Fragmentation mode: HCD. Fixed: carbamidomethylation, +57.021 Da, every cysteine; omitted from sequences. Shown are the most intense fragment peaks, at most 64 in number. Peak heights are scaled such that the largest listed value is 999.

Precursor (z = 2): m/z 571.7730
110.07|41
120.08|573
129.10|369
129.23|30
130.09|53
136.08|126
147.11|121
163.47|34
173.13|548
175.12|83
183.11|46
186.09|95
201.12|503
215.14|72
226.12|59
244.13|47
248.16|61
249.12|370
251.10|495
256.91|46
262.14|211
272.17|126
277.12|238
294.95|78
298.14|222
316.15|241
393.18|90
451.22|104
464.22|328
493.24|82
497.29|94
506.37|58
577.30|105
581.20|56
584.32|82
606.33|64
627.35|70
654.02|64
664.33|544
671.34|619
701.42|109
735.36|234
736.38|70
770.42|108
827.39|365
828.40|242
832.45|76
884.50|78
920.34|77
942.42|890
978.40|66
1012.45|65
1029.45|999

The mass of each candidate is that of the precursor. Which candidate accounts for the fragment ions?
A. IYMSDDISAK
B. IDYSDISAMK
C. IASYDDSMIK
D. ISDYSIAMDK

Choice D, ISDYSIAMDK.

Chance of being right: 0.99
Marked peaks: {"y1-H2O": 129.10, "y1-NH3": 130.09, "imm(Y)": 136.08, "y1": 147.11, "a2": 173.13, "b2-H2O": 183.11, "b2": 201.12, "y2-H2O": 244.13, "int. YS": 251.10, "y2": 262.14, "b3-H2O": 298.14, "b3": 316.15, "y3": 393.18, "y4": 464.22, "y5": 577.30, "y6": 664.33, "y7": 827.39, "y8": 942.42, "y9": 1029.45}